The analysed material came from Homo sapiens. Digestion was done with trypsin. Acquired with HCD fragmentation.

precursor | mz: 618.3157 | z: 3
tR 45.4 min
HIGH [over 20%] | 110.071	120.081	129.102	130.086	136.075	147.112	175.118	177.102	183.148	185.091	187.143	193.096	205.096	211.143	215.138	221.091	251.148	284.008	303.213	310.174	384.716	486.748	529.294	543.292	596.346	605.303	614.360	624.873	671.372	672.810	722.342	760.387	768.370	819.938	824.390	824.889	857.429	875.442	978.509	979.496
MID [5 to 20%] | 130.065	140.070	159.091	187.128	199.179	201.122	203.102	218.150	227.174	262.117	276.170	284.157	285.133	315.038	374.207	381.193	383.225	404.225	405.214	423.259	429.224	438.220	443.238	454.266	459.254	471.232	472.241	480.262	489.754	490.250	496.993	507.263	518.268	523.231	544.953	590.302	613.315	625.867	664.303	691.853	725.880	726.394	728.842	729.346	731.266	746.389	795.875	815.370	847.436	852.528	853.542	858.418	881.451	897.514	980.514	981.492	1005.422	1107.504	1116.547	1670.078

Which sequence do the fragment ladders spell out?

The 3+ precursor ion, m/z 618.3157, has neutral mass 1851.925 Da.

The y series is read from the C-terminus and starts from water plus a proton (19.018):
y1 147.112: +128.094 = K
y2 218.150: +71.038 = A
y3 404.225: +186.075 = W
y4 518.268: +114.043 = N
y5 605.303: +87.035 = S
y6 768.370: +163.067 = Y
y7 881.451: +113.081 = L/I
y8 978.509: +97.058 = P
Last y ion to whole peptide (MH+): 874.42 = an open gap

Beginning at a proton (1.007), read the b ions from the N-terminus:
b2 221.091: +220.084 = a gap that fits G + Y (order open)
b4 471.232: +250.141 = a gap that fits H + L/I (order open)
b6 746.389: +275.157 = a gap that fits F + K (order open)
b7 875.442: +129.053 = E

What the steps support is (220.084 Da)(250.141 Da)(275.157 Da)EPLYSNWAK; they leave the rest open. Read L as L or I.

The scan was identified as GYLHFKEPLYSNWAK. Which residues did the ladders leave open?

GY accounts for the 220.084 gap (calc. 220.085).
LH accounts for the 250.141 gap (calc. 250.143).
FK accounts for the 275.157 gap (calc. 275.163).
Total: 1851.931 Da calculated, 1851.925 Da from the precursor.

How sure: firm
Annotated peaks: H immonium at 110.071, F immonium at 120.081, y1-H2O at 129.102, y1-NH3 at 130.086, Y immonium at 136.075, y1 at 147.112, W immonium at 159.091, a2 at 193.096, y2-NH3 at 201.122, y2 at 218.150, b2 at 221.091, int(PLY) at 374.207, y3 at 404.225, int(FKE) at 405.214, b7-H2O++ at 429.224, b7++ at 438.220, a4 at 443.238, b4 at 471.232, b8++ at 486.748, y8++ at 489.754, y12+++ at 507.263, y4 at 518.268, b9++ at 543.292, y13+++ at 544.953, y5 at 605.303, y11++ at 691.853, b6 at 746.389, y12++ at 760.387, y6 at 768.370, b7-H2O at 857.429, b7-NH3 at 858.418, b7 at 875.442, y7 at 881.451, y8 at 978.509